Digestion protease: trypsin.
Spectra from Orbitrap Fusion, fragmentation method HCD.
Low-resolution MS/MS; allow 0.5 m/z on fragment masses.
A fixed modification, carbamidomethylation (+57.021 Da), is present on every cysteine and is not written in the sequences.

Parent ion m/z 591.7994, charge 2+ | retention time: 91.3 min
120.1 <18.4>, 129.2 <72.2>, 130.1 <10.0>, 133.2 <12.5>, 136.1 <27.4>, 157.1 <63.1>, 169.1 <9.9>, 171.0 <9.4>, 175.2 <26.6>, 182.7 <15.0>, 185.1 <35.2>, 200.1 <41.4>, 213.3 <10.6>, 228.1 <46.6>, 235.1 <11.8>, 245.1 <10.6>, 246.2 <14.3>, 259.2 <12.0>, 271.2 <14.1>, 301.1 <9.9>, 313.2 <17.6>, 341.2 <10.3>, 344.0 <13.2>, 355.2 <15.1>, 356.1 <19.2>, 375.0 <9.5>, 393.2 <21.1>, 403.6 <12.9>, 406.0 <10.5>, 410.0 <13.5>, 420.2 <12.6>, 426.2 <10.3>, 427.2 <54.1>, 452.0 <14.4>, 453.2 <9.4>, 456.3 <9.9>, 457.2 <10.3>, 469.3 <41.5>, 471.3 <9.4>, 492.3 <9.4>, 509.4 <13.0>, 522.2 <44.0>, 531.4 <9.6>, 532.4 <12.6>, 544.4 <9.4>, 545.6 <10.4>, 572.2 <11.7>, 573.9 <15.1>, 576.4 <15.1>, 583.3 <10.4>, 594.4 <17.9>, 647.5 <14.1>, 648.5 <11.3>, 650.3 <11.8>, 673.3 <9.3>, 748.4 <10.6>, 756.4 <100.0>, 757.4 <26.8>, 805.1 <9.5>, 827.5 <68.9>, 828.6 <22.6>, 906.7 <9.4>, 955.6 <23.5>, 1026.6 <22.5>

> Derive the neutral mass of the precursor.
1181.584 Da [(m/z − 1.00728) × 2].

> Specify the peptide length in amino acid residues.
It has 10 residues.

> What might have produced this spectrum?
{"(carb)-LAQAYAEFAR": 0.90}

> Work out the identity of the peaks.
y1 at 175.2 | y2 at 246.2 | y3 at 393.2 | y4 at 522.2 | y6 at 756.4 | y7 at 827.5 | y8 at 955.6 | y9 at 1026.6 | b1 at 157.1 | b2 at 228.1 | b3 at 356.1 | b4 at 427.2 | a1 at 129.2 | a2 at 200.1 | imm F at 120.1 | imm Y at 136.1 | y6 isotope at 757.4 | y7 isotope at 828.6

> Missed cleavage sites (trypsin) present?
There are none.

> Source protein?
Adenylosuccinate lyase (KEC54_04990, A0AAX3WLQ6), residues 157 to 166; it is shared, with other genes numbering 2.

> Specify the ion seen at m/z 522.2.
m/z: 522.2 | Ion: y4 | Description: the last 4 residues (EFAR), charge 1+